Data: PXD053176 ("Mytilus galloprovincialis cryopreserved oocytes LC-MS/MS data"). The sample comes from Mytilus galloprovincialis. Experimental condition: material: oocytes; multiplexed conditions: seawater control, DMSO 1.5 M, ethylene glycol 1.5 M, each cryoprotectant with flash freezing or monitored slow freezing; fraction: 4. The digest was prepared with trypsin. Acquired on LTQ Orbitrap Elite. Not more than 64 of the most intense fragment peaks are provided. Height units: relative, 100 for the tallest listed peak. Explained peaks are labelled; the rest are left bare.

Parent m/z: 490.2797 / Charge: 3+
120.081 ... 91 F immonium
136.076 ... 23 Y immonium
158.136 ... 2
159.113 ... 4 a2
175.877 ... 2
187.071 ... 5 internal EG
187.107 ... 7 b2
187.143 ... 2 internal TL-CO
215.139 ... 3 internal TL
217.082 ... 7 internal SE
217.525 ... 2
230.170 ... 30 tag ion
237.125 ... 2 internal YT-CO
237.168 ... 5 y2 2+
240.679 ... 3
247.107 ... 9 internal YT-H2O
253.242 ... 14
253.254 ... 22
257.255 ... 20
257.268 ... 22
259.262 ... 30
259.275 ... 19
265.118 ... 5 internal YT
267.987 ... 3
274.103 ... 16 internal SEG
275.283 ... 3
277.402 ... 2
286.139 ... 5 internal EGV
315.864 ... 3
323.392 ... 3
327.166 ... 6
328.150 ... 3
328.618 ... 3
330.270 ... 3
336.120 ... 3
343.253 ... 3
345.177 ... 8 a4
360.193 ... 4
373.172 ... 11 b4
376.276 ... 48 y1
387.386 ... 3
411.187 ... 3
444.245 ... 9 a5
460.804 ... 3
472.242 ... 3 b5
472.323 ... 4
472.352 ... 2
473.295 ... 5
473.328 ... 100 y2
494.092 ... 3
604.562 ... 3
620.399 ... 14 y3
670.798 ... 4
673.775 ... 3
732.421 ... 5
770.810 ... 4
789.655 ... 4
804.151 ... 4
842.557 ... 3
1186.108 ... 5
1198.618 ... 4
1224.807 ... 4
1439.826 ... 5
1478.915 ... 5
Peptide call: VSEGVYTLFPK[TMT6plex]
Reliability: 99%
Lower-ranked matches: none found
Modifications: a TMT 6/10/11-plex tag on K11; Elemental formula: C67[13C]4H110N13[15N]O19; Share of listed intensity explained: 62%; From protein: Uncharacterized protein (MGAL_10B015329, A0A8B6FEK6); Location: 125-135; Taxon: Mytilus galloprovincialis